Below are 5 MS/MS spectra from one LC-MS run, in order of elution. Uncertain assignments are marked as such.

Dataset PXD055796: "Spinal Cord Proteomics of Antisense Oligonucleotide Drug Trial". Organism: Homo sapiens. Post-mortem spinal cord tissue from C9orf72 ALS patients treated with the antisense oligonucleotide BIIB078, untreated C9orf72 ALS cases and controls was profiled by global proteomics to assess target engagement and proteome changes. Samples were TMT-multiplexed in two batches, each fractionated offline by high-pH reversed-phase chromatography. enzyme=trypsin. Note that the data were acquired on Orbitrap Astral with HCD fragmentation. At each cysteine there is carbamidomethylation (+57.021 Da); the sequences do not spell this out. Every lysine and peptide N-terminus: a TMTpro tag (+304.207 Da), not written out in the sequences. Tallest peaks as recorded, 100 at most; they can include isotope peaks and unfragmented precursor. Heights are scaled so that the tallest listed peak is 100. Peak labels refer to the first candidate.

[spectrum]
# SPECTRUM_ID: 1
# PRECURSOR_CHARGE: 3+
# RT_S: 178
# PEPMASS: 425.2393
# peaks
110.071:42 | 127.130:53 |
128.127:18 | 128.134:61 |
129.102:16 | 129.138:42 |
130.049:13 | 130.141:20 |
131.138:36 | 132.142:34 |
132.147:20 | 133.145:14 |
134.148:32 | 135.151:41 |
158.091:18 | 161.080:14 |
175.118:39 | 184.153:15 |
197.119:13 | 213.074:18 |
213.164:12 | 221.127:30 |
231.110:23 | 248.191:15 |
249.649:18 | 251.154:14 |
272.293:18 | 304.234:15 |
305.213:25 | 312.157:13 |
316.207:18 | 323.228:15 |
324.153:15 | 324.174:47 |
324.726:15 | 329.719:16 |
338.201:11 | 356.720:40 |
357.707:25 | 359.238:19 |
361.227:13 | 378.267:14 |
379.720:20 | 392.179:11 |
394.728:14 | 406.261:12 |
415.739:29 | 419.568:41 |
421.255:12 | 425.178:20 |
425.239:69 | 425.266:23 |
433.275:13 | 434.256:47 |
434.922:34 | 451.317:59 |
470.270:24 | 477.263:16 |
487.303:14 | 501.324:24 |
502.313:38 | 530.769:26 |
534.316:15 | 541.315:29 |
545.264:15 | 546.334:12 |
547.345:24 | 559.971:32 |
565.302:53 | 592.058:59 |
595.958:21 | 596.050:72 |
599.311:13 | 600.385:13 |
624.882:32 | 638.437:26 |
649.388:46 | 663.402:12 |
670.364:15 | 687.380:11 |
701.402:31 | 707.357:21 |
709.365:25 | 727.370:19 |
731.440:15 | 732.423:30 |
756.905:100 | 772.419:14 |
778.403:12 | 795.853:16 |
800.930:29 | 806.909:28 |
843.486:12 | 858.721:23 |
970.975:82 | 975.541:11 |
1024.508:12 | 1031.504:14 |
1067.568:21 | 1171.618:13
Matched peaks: nothing assigned
Candidate peptides: not identified

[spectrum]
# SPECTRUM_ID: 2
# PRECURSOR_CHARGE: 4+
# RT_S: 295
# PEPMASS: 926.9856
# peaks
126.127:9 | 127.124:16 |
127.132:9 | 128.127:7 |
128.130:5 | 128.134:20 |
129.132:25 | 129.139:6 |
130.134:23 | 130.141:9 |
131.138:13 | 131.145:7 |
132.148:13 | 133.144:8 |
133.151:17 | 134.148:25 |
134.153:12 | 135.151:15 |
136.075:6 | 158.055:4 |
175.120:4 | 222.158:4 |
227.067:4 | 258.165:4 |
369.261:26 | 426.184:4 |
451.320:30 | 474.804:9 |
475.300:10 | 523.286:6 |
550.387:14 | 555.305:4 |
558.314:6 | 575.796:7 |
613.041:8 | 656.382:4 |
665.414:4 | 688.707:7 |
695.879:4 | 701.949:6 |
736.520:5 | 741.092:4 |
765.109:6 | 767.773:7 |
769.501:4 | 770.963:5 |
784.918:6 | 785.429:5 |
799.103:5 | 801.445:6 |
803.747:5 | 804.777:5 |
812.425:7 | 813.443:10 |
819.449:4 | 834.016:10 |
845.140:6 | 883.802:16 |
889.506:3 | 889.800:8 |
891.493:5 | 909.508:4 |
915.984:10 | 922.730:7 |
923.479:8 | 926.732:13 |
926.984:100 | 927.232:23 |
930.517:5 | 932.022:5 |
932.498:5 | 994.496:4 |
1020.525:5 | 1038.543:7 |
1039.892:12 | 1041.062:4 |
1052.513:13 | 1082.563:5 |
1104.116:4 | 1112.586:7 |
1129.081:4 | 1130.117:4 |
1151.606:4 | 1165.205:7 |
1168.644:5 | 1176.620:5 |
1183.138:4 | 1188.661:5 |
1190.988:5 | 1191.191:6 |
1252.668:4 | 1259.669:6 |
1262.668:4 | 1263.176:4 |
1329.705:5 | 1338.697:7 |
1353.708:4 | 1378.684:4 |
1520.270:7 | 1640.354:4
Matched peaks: nothing assigned
Candidate peptides: unknown

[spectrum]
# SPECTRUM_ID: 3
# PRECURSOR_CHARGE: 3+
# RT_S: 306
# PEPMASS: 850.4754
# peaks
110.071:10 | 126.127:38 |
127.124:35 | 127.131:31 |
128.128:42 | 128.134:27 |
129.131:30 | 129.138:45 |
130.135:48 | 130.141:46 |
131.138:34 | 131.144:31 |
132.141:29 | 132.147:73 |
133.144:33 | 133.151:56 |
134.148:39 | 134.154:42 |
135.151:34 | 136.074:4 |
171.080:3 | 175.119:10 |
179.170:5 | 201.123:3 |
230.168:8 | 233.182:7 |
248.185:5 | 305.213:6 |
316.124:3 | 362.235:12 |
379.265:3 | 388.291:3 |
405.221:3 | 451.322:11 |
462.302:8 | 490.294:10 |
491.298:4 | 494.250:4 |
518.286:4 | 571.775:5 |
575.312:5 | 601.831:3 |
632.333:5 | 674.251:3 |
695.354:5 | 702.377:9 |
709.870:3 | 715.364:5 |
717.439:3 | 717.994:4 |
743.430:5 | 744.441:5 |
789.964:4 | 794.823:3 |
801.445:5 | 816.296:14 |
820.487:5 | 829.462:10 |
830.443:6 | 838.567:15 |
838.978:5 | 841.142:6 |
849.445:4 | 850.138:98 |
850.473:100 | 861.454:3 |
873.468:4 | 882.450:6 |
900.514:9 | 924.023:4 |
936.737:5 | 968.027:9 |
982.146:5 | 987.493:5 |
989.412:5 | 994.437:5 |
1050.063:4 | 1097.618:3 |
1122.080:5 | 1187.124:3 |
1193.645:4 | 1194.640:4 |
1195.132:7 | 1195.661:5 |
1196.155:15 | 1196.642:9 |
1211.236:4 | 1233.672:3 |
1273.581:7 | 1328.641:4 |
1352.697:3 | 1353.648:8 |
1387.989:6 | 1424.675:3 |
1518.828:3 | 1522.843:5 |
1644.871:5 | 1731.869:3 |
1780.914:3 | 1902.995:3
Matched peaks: nothing assigned
Candidate peptides: unknown
Seems to contain ions of: GQPDVVVKEDEEYK (3+, m/z 849.81): y1 (451.322); b2 (490.294); b4 (702.377); y3 (743.430); b5 (801.445); b6 (900.514); y5 (987.493)

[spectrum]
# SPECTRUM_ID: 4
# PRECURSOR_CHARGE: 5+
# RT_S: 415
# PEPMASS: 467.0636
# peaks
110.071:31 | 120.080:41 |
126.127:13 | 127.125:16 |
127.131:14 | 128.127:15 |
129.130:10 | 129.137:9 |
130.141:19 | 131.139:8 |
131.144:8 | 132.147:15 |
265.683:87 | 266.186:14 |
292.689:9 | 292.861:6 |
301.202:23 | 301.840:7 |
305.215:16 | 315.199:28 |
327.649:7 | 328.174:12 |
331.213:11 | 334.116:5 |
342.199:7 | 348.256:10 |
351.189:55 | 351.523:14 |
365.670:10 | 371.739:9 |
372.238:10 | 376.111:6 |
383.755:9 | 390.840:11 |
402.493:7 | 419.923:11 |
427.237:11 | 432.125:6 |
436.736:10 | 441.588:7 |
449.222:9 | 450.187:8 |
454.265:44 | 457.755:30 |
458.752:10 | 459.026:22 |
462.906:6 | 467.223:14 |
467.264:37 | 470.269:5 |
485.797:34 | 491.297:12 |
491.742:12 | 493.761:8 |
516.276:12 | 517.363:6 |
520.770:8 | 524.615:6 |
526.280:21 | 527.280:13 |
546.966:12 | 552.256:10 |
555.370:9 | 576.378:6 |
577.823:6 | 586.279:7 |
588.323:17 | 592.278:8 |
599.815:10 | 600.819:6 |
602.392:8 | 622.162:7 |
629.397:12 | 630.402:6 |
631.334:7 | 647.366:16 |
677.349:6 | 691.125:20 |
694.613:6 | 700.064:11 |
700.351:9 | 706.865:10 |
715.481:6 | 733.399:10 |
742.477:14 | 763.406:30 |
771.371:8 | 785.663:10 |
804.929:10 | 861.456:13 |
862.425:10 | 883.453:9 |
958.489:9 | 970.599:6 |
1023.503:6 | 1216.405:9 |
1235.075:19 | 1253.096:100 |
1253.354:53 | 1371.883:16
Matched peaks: nothing assigned
Candidate peptides: unknown

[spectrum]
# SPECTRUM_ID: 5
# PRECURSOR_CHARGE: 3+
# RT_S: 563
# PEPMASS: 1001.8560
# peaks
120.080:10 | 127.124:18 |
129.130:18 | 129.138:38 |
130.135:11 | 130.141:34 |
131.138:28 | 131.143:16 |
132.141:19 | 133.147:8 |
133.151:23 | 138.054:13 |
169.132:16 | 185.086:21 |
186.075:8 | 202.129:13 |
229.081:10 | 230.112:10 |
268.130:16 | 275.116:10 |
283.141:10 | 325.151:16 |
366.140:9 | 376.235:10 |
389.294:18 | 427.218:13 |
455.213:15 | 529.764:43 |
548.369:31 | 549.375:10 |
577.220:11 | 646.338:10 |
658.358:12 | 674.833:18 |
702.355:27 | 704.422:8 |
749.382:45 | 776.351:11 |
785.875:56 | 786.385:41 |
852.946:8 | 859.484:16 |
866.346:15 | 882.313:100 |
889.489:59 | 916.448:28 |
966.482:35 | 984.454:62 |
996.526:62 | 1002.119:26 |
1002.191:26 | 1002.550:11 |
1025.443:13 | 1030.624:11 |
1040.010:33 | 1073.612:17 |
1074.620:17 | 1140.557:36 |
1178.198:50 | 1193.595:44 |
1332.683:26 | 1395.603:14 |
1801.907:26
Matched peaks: nothing assigned
Candidate peptides: not identified